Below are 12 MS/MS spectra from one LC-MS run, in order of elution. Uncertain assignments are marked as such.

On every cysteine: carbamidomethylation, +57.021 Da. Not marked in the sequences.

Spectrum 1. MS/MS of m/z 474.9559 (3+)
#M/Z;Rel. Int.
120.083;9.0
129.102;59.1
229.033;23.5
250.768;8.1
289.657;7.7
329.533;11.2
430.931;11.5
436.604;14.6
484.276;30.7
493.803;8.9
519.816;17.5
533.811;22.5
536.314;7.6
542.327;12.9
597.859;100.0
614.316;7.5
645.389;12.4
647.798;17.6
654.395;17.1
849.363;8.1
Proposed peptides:
1. KRGRPAATEVKIP	90%
Labelled peaks:
484.28  b9^2+
533.81  b10^2+
597.86  b11^2+
645.39  b12-H2O^2+
654.40  b12^2+

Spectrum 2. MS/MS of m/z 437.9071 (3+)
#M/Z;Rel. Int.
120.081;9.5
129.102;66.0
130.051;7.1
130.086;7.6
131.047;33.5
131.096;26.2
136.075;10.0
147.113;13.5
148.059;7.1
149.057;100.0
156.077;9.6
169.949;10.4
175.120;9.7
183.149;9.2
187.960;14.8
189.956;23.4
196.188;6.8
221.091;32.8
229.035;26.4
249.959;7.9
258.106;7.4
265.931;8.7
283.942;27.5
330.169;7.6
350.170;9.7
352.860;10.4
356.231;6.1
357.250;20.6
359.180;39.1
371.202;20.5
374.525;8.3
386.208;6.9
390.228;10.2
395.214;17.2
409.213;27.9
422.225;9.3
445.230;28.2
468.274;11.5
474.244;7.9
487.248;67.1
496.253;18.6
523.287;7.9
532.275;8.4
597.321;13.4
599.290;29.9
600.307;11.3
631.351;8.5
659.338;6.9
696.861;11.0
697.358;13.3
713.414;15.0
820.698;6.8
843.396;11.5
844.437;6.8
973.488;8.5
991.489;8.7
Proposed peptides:
1. KGQGPMVQEPLK	90%
Labelled peaks:
129.10  y1-H2O
130.09  y1-NH3
147.11  y1
357.25  y3
371.20  b4
468.27  y4-H2O
597.32  y5-NH3
599.29  b6
713.41  y6

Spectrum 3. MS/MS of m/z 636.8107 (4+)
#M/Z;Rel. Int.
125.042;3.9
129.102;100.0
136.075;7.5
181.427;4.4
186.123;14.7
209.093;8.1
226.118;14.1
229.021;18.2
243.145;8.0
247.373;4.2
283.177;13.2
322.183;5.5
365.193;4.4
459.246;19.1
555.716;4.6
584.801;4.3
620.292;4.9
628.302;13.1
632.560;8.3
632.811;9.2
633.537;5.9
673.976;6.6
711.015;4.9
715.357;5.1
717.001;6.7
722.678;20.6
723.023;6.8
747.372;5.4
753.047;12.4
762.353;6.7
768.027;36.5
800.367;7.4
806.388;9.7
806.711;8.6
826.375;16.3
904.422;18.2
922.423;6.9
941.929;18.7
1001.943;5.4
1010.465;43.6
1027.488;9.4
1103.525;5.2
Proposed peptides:
1. KNPGKPDGVNYIRTDEEGDFRH	60%
Labelled peaks:
136.08  Imm-Y
226.12  b2-NH3
243.15  b2
283.18  PGK internal
459.25  y3
632.56  precursor-NH3^4+
632.81  precursor-NH3^4+ M+1
673.98  y17^3+
768.03  y20^3+
826.38  y13^2+
904.42  y15^2+
1001.94  y17-NH3^2+
1010.47  y17^2+

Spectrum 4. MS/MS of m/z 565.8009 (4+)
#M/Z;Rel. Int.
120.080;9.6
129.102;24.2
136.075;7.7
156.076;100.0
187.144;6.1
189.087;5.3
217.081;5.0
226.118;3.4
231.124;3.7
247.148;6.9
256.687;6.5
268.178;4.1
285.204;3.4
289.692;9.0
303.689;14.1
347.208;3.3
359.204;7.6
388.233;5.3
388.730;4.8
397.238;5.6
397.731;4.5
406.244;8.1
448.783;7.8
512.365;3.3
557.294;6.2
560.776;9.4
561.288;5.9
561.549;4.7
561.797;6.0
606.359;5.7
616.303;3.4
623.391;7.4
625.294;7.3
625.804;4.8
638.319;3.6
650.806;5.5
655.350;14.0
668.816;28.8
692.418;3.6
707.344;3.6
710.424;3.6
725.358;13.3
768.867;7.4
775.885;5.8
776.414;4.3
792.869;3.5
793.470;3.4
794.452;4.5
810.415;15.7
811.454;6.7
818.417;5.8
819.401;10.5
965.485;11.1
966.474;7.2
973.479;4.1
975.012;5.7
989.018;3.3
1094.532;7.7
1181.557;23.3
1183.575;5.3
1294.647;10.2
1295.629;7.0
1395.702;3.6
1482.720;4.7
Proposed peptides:
1. KRIPQSTLSEFYPRDSAKH	99%
Labelled peaks:
120.08  Imm-F
136.08  Imm-Y
156.08  y1
189.09  ST internal
217.08  SE internal
226.12  PQ internal
268.18  b2-NH3
285.20  b2
303.69  b5-NH3^2+
347.21  b6-NH3^2+
397.24  b7-H2O^2+
397.73  b7-NH3^2+
406.24  b7^2+
560.78  y9^2+
561.29  precursor-H2O^4+
561.55  precursor-NH3^4+
561.80  precursor-NH3^4+ M+1
616.30  y10-H2O^2+
623.39  b5
625.29  y10^2+
655.35  PRDSAK internal
668.82  y11^2+
692.42  b6-H2O
710.42  b6
725.36  y12^2+
775.89  y13^2+
793.47  b7-H2O
794.45  b7-NH3
810.42  y7
819.40  y14^2+
973.48  y8
989.02  b17^2+

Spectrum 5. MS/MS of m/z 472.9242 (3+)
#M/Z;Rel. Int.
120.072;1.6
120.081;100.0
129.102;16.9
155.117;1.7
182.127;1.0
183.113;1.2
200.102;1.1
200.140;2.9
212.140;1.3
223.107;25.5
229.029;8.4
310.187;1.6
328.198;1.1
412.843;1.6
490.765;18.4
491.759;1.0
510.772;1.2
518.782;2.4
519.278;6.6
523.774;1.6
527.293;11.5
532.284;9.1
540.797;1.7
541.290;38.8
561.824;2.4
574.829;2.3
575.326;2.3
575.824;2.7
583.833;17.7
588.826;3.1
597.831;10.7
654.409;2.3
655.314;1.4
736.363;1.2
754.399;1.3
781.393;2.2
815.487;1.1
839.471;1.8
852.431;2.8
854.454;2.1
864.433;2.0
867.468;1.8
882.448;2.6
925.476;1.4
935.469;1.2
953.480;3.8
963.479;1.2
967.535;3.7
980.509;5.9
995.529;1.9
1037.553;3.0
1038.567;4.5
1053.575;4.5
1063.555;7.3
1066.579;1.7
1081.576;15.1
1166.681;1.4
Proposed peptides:
1. KAQVARPGGDTIFG	90%
Labelled peaks:
120.08  Imm-F
182.13  b2-H2O
183.11  b2-NH3
200.10  AQ internal
200.14  b2
223.11  y2
310.19  b3-H2O
328.20  b3
490.77  b10^2+
532.28  b11-H2O^2+
541.29  b11^2+
588.83  b12-H2O^2+
597.83  b12^2+
654.41  b6
1053.58  a11
1063.56  b11-H2O
1081.58  b11

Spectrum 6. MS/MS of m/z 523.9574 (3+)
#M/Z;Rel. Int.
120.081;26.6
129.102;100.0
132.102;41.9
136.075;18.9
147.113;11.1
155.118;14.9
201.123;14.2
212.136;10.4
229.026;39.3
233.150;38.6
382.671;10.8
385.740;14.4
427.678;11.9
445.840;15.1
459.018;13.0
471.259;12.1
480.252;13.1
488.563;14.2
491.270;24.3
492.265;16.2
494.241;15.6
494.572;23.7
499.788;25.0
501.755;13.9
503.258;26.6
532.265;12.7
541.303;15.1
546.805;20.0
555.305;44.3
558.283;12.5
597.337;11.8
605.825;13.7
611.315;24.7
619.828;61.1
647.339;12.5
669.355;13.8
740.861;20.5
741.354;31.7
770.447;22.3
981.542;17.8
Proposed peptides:
1. KTLREPGAGAQEVTL	90%
Labelled peaks:
132.10  y1
212.14  b2-H2O
233.15  y2
491.27  b10^2+
555.31  b11^2+
611.32  b12-NH3^2+
619.83  b12^2+
669.36  b13^2+
981.54  b10

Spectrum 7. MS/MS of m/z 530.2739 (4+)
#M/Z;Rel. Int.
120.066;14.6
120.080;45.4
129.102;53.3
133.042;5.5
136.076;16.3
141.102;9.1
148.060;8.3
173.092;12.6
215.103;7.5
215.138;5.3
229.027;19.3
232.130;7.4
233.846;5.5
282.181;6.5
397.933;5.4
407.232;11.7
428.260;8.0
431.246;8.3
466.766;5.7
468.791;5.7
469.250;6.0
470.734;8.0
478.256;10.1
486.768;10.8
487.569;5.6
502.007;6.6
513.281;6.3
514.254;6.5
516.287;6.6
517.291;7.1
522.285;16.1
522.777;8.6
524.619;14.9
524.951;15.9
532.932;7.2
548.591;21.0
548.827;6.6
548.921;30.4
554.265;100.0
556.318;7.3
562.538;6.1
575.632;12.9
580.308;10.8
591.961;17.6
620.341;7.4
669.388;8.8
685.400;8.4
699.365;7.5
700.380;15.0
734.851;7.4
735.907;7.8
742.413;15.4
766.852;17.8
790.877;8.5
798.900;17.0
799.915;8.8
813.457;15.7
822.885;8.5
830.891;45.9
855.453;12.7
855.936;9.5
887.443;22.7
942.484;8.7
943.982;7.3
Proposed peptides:
1. KSEM[Oxidation]ARHLREYQDLLNV	90%
Labelled peaks:
136.08  Imm-Y
173.09  b3^2+
215.10  y2-NH3
232.13  y2
554.27  b13^3+
591.96  b14^3+
700.38  y11^2+
830.89  b13^2+
887.44  b14^2+
943.98  b15^2+

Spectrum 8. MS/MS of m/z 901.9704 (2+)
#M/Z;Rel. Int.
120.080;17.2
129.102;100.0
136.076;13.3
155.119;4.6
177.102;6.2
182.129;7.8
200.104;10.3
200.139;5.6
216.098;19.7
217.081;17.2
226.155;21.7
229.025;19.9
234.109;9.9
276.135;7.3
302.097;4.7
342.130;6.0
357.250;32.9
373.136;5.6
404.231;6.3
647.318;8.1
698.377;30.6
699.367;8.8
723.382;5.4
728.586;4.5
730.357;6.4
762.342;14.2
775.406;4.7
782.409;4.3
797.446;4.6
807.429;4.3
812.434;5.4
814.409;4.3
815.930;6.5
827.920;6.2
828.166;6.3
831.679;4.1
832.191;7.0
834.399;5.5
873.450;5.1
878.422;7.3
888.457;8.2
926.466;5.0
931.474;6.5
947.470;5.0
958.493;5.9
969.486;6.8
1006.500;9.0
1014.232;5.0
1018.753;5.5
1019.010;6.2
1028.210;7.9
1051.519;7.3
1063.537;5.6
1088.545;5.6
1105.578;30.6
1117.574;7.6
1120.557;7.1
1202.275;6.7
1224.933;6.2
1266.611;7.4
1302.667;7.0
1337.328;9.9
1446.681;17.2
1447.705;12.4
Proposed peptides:
1. KVLCGGDIYVPEDPKL	90%
Labelled peaks:
136.08  Imm-Y
342.13  PED internal
357.25  y3
698.38  y6
730.36  b7
797.45  y7
827.92  b15-NH3^2+
1006.50  b9
1088.55  b10-NH3
1105.58  b10
1302.67  y12
1446.68  b13

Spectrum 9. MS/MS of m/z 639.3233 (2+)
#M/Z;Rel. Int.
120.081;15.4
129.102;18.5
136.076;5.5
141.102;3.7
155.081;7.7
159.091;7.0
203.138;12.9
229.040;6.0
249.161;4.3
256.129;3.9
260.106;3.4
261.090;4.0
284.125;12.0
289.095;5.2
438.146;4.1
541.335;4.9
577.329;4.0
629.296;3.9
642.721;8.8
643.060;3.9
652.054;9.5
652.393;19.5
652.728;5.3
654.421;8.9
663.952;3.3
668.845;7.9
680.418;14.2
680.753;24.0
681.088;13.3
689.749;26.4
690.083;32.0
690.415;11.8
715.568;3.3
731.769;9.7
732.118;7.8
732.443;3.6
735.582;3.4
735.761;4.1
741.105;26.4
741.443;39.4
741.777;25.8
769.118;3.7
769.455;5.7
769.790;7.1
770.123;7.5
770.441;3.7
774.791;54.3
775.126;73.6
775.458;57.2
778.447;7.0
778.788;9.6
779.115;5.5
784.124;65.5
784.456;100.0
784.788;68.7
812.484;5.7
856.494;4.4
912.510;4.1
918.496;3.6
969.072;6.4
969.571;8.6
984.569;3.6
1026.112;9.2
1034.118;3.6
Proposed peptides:
1. KDALLLWCQM	90%
Labelled peaks:
159.09  Imm-W
260.11  y2-H2O
261.09  y2-NH3
438.15  y3
541.34  b5
654.42  b6

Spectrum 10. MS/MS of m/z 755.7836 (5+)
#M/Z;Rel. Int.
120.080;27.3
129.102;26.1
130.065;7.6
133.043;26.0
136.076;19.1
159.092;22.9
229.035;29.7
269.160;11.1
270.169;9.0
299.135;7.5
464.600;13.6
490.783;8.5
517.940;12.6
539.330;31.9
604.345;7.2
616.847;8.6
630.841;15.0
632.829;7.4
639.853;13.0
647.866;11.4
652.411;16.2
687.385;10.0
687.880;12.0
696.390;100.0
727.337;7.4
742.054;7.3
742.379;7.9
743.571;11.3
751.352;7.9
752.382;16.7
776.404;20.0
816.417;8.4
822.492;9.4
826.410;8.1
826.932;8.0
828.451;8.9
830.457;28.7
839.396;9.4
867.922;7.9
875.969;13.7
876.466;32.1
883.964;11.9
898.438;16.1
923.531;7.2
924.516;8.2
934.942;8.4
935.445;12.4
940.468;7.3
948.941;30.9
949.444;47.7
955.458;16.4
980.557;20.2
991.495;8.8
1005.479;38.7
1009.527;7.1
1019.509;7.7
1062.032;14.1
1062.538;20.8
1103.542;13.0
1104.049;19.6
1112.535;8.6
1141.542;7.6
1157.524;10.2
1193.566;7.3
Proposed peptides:
1. KSKDYEFMWNPHLGYILTCPSNLGTGLRAGVHI	90%
Labelled peaks:
120.08  Imm-F
133.04  Imm-C(cam)
136.08  Imm-Y
159.09  Imm-W
269.16  y2
299.14  PSN internal
464.60  y14^3+
490.78  y10^2+
517.94  y15^3+
604.35  y12^2+
647.87  y13^2+
687.39  y14-H2O^2+
687.88  y14-NH3^2+
696.39  y14^2+
751.35  b6
752.38  precursor-NH3^5+
776.40  y15^2+
822.49  y8
826.93  y16^2+
898.44  b7
923.53  y9
948.94  b15^2+
949.44  b15^2+ M+1
980.56  y10
1005.48  b16^2+
1062.03  b17^2+
1062.54  b17^2+ M+1
1103.54  b18-H2O^2+
1104.05  b18-NH3^2+
1112.54  b18^2+

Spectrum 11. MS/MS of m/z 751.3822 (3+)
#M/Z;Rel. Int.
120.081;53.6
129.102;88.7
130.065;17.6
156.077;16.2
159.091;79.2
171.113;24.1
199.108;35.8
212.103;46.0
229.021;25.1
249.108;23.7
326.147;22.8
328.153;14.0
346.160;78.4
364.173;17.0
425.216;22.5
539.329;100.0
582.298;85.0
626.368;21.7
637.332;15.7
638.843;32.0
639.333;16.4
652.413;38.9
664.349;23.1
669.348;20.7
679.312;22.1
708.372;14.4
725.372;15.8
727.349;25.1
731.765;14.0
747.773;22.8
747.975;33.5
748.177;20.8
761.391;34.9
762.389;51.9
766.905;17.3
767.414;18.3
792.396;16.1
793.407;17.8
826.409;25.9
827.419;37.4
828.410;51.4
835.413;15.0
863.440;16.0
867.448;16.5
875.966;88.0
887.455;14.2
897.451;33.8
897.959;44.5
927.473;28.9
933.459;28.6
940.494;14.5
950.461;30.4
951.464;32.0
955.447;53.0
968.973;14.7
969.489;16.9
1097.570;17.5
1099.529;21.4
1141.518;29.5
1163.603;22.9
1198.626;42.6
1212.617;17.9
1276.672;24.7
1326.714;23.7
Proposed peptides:
1. KRNLNPIFNESFAFDIPTE	60%
Labelled peaks:
120.08  Imm-F
249.11  y2
328.15  y3-H2O
346.16  y3
626.37  b5
897.45  b15^2+
897.96  b15^2+ M+1
Looks chimeric with: KNSSYFVEWIPNNVKTAVCDIPPRGL/4 at m/z 751.89, with y5 539.33, y6 652.41, b7 826.41, y8 927.47, b8 955.45, y10 1097.57, y11 1198.63, y12 1326.71

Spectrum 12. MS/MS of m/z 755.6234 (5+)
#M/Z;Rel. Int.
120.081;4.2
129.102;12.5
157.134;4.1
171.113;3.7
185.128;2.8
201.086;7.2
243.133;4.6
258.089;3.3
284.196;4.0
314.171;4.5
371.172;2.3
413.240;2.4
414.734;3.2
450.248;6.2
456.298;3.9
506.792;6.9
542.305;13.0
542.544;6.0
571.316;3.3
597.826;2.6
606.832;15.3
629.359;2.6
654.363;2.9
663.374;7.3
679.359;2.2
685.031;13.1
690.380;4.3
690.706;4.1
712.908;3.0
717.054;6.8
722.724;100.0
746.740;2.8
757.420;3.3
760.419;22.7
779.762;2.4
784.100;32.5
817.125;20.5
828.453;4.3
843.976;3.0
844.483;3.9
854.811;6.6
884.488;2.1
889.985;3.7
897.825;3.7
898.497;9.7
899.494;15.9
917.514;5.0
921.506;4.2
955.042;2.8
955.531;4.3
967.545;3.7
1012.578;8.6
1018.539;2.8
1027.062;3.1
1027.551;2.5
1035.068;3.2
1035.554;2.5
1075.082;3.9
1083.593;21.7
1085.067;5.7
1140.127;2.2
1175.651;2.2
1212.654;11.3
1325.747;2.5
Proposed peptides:
1. KLGSGSVQAALAELVALPCLFTLQPRPSAARDAPRI	90%
Labelled peaks:
120.08  Imm-F
157.13  AL-CO internal
171.11  LG internal
185.13  AL internal
201.09  AE internal
243.13  EL internal
258.09  PC internal
284.20  LVA internal
314.17  LAE internal
371.17  LPC internal
413.24  AELV internal
414.73  b9^2+
450.25  b10^2+
456.30  y4
506.79  b11^2+
542.31  b12^2+
571.32  y5
597.83  b13-H2O^2+
606.83  b13^2+
629.36  b7
654.36  b14-H2O^2+
663.37  b14^2+
690.38  y18^3+
712.91  b15^2+
722.72  y19^3+
757.42  b8
760.42  y20^3+
784.10  y21^3+
817.13  y22^3+
828.45  b9
844.48  b18-H2O^2+
854.81  y23^3+
889.99  y16-NH3^2+
897.83  y24^3+
898.50  y16^2+
899.49  b10
921.51  y25^3+
955.04  y17^2+
1012.58  b11
1035.07  y18^2+
1035.55  y10-H2O
1075.08  y19-NH3^2+
1083.59  y19^2+
1140.13  y20^2+
1175.65  y21^2+
1212.65  b13
1325.75  b14

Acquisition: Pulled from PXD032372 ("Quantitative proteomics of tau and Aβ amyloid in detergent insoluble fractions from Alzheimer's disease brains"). Sample species: Homo sapiens. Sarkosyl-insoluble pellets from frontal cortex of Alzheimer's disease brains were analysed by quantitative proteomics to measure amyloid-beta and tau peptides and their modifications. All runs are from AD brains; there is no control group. Sample conditions: material: frontal cortex; clinical group: Alzheimer's disease. The protein sample was treated with Lys-N for digestion. Precursors were fragmented using HCD; instrument: Orbitrap Eclipse.